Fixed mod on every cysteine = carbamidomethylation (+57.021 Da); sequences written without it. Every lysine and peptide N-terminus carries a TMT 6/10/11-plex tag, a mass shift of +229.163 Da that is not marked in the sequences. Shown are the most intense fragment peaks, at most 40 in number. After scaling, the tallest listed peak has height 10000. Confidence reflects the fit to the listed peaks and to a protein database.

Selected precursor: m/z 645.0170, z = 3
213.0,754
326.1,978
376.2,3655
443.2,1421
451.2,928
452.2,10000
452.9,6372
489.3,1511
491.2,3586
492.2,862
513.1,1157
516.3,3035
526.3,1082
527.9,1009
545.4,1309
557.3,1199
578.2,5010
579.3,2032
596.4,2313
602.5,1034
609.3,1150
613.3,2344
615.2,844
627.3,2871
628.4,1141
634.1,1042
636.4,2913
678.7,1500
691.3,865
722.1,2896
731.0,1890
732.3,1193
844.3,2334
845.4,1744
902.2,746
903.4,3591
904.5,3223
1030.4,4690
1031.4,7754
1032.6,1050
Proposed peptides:
#1 LMEQLGEPDLSDK [0.99]
Chemical formula: C78[13C]8H143N17[15N]2O28S | Precursor error: +0.6 ppm | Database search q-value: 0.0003 | Neutral mass: 1932.029 Da
Fragment annotation:
376.2 y1+ +K
491.2 y2+ +D
578.2 y3+ +S
691.3 y4+ +L
903.4 y6+ +PD
452.2 y6++
545.4 y8++ +GE
844.3 b5+
451.2 b6++ +G
1030.4 b7+ +E
678.7 b10++ +PDL
492.2 y2+ isotope
579.3 y3+ isotope

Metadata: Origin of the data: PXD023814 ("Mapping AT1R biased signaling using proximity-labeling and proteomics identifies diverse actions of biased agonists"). The sample was prepared from Homo sapiens. Conditions of this sample: material: cells (streptavidin-enriched proximity-labeled proteins); genotype: doxycycline-inducible AT1R-APEX overexpression; extract: biotin-streptavidin enrichment; method: TMT multiplexed labeling, Orbitrap. Proteins were digested with trypsin. Fragmentation method: CID. The fragment scans are low resolution (about ±0.5 m/z).